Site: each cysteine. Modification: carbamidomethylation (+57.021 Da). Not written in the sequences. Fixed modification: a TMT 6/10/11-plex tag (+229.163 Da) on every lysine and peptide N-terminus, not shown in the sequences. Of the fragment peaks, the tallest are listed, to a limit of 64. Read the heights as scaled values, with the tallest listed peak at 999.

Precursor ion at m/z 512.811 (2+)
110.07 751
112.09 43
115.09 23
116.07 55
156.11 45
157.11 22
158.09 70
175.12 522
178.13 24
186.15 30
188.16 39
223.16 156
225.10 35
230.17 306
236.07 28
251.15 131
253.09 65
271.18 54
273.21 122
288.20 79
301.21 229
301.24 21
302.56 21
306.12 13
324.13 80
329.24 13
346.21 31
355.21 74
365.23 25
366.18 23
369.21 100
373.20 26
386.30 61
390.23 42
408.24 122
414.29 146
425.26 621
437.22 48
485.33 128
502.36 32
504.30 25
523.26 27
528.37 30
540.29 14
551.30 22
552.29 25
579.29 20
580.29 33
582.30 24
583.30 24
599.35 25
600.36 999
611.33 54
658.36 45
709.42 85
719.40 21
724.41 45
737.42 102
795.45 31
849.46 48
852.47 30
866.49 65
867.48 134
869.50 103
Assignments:
y(1) 175.12
y(2) 288.20
y(3) 425.26
y(4) 540.29
y(5) 611.33
y(6) 724.41
b(1) 301.21
b(2) 414.29
b(3) 485.33
b(4) 600.36
b(5) 737.42
b(5)^2 369.21
y(1)-H2O 157.11
y(1)-NH3 158.09
y(2)-NH3 271.18
y(3)-NH3 408.24
y(4)-NH3 523.26
b(5)-H2O 719.40
a(1) 273.21
a(2) 386.30
a(5) 709.42
p-NH3^2 504.30
int. HI-CO 223.16
int. DH-CO 225.10
int. HI 251.15
int. DH 253.09
int. ADH 324.13
int. DHI 366.18
int. IADH 437.22
imm H 110.07
imm R-NH3 112.09
intact tag 230.17
Possible identities:
1. AIADHIR, 99%
Chemical formula: C42[13C]4H78N13[15N]O12
Calculated monoisotopic mass: 1023.6028 Da
Share of listed intensity explained: 82%
Bonds covered: 6 of 6
Measured neutral mass: 1023.607 Da
Residues whose order the peaks leave open: none

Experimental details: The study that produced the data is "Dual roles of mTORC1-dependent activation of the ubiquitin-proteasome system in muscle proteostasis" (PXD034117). Sample from Mus musculus. Sample details: material: skeletal muscle. Peptides were generated by digestion with trypsin. Data acquired on Q Exactive HF.